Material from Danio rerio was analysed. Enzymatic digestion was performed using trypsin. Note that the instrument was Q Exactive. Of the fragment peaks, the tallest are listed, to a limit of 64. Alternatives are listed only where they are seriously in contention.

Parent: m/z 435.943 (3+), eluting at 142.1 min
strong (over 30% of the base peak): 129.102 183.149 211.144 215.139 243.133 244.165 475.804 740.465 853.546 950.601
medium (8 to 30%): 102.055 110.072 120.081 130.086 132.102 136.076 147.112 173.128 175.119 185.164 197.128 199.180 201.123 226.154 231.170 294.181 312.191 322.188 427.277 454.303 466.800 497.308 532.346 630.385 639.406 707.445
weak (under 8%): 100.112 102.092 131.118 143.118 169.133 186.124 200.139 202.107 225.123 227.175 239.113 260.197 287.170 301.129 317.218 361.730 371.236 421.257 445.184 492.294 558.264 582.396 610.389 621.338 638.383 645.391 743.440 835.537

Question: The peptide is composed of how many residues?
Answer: It has 12 residues.

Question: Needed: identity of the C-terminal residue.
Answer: K, that is, lysine.

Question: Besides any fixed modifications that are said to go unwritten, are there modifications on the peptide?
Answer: Modifications to report: none.

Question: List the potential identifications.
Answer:
1) IEIPLTGKPLPK [high]

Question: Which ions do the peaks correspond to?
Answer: 102.06 [imm E], 129.10 [y1-H2O], 130.09 [y1-NH3], 147.11 [y1], 183.15 [internal IP-CO], 186.12 [internal GK], 211.14 [internal IP], 215.14 [a2], 225.12 [b2-H2O], 226.15 [y2-H2O], 243.13 [b2], 244.17 [y2], 287.17 [internal TGK], 294.18 [internal PLT-H2O], 312.19 [internal PLT], 361.73 [y7-H2O++], 427.28 [y8++], 454.30 [y4], 466.80 [y9-H2O++], 475.80 [y9++], 497.31 [internal PLTGK], 532.35 [y10++], 582.40 [y5], 740.47 [y7], 835.54 [y8-H2O], 853.55 [y8], 950.60 [y9]

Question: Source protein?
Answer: Titin isoform X1 (ttn.2, A0AC58GHF7), residues 25194 to 25205.

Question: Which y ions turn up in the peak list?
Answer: y1, y2, y4, y5, y7, y8, y9 and y10.

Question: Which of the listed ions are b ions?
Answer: b2.